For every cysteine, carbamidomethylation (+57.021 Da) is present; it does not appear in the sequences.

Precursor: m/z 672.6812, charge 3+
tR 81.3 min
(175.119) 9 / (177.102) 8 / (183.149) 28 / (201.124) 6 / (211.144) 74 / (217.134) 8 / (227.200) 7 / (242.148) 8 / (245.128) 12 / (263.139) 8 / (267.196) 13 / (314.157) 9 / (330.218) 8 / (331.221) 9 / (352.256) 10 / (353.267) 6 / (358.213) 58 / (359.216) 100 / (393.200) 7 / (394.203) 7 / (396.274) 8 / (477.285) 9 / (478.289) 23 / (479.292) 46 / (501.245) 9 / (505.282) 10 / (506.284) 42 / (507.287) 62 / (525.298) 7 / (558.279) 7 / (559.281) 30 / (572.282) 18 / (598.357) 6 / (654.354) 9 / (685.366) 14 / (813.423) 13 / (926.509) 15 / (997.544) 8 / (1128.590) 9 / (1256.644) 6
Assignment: ISPDAYIQMALQLAYYR (confidence 90%)
PTMs: none | Monoisotopic mass: 2015.0186 Da | Cleavages seen: 10 of 16 | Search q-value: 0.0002 | Protein match: carnitine O-palmitoyltransferase (whd, Q9V3K9) | Position in protein: 561-577
Fragment annotation:
175.119: y1+
201.124: b2+
501.245: y3+
572.282: y4+
685.366: y5+
813.423: y6+
926.509: y7+
997.544: y8+
1128.590: y9+
1256.644: y10+

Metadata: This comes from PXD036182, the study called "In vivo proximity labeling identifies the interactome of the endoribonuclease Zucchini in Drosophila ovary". The sample was sourced from Drosophila melanogaster. Ovaries lysed in SDS, acetone precipitated, urea denatured, reduced, alkylated, trypsin digested; biotinylated peptides enriched on streptavidin beads and eluted with acetonitrile/TFA; label-free LC-MS/MS on Orbitrap Eclipse. Experimental condition: material: ovary; genotype: transgenic Zucchini-TurboID; treatment: bait: Zucchini-TurboID; extract: streptavidin-enriched biotinylated peptides. The peptides come from proteins digested with trypsin. Measured on Orbitrap Eclipse (HCD).